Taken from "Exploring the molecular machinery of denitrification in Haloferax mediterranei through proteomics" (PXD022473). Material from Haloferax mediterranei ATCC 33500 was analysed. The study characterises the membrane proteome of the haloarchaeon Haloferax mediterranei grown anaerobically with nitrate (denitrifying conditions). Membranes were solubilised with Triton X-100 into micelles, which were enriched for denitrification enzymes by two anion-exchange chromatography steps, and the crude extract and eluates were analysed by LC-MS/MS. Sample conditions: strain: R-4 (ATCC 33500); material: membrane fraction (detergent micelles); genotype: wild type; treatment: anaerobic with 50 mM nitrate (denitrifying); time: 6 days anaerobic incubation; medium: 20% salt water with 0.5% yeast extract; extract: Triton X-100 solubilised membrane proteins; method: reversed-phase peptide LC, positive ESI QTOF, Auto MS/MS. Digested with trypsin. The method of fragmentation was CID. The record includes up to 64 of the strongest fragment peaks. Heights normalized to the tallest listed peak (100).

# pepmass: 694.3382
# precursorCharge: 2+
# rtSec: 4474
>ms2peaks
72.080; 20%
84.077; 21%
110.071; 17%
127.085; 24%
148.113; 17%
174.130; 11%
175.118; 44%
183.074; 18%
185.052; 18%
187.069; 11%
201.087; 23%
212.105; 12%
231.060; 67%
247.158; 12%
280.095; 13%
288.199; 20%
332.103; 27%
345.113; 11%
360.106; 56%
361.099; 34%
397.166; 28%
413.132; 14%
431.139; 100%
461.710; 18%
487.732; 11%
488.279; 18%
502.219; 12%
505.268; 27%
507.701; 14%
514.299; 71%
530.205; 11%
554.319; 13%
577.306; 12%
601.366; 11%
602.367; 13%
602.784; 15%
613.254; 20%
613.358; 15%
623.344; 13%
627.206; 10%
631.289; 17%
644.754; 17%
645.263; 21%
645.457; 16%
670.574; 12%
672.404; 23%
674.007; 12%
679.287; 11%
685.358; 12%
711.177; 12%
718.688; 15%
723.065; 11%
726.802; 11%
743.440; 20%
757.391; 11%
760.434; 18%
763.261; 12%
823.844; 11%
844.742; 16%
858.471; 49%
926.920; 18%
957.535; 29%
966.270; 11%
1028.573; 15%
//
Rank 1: DDEAVDAALEAIR - confident
Precursor error: -0.6 ppm; Matched intensity: 40%; Species: Haloferax mediterranei
Annotation: 72.080 (V immonium) | 175.118 (y1) | 231.060 (b2) | 288.199 (y2) | 332.103 (a3) | 360.106 (b3) | 413.132 (b4-H2O) | 431.139 (b4) | 488.279 (y4) | 530.205 (b5) | 601.366 (y5) | 672.404 (y6) | 743.440 (y7) | 858.471 (y8) | 957.535 (y9) | 1028.573 (y10)